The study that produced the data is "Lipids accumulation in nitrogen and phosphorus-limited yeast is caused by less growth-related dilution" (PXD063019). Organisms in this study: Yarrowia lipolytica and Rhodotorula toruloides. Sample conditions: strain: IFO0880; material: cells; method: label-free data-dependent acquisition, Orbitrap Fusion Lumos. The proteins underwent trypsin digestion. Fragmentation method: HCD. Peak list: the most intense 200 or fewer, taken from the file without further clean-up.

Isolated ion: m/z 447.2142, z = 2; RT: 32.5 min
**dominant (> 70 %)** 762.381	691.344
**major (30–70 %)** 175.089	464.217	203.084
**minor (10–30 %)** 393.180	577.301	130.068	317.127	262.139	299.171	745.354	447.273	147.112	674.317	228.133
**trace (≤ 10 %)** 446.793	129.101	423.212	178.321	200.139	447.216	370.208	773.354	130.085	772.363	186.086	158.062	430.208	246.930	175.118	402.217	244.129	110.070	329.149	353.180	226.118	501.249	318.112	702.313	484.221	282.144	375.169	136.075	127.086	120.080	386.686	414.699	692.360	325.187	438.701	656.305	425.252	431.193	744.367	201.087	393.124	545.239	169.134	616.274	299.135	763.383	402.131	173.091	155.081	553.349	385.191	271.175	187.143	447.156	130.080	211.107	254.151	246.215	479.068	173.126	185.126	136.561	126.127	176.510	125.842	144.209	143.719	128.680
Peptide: MANLAMDK (0.99)
PTMs: none | Elemental formula: C36H64N10O12S2 | Bond coverage: 7 of 7 | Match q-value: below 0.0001 | Precursor neutral mass: 892.414 Da | Termini: one end was not made by the enzyme | Order not fixed by the main ion series: none
Ion assignments:
y1	147.112
y2	262.139
y3	393.180
y4	464.217
y5	577.301
y6	691.344
y7	762.381
b2	203.084
b3	317.127
b4	430.208
b5	501.249
y1-H2O	129.101
y1-NH3	130.085
y2-H2O	244.129
y3-H2O	375.169
y6-NH3	674.317
y7-H2O	744.367
y7-NH3	745.354
b5-NH3	484.221
a2	175.089
a4	402.217
prec-NH3++	438.701
prec++	447.216
LA internal	185.126
AN internal	186.086
NL-CO internal	200.139
NL internal	228.133
ANL internal	299.171
AMD internal	318.112
ANLA internal	370.208
LAMD internal	431.193
y7 M+1	763.383